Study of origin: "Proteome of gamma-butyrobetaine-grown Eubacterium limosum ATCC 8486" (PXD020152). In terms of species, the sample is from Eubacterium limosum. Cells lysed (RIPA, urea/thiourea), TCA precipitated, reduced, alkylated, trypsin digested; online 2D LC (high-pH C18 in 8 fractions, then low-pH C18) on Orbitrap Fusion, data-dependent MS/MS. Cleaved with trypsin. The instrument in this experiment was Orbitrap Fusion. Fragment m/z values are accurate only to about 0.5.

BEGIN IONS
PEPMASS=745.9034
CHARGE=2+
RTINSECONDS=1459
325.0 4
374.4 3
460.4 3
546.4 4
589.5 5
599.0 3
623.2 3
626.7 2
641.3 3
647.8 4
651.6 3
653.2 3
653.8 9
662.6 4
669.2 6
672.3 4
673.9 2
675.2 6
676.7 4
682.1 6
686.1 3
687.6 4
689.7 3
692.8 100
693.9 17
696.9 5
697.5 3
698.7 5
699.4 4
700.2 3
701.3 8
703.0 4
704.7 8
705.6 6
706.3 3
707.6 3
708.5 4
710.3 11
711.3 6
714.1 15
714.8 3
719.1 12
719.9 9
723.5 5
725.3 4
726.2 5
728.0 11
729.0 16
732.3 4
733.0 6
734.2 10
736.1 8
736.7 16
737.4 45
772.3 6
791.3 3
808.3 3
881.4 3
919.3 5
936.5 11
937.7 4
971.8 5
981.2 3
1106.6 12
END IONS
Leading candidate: AIEAGIQVYNREK
Confidence: 99%
Mods: none
Theoretical neutral mass: 1489.7889 Da
Share of listed intensity explained: 15%
Bonds covered: 5 of 12
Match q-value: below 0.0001
Protein match: Carbon monoxide dehydrogenase (acsE, A0A0U3EME7)
Order not fixed by the main ion series: E3-A4, G5-I6, Q7-Y9, N10-K13
Identified fragments:
y(4): 546.4
y(11)++: 653.8
y(12)-H2O++: 701.3
y(12)++: 710.3
prec-H2O++: 736.7
y(7): 936.5
y(7) isotope: 937.7
y(9): 1106.6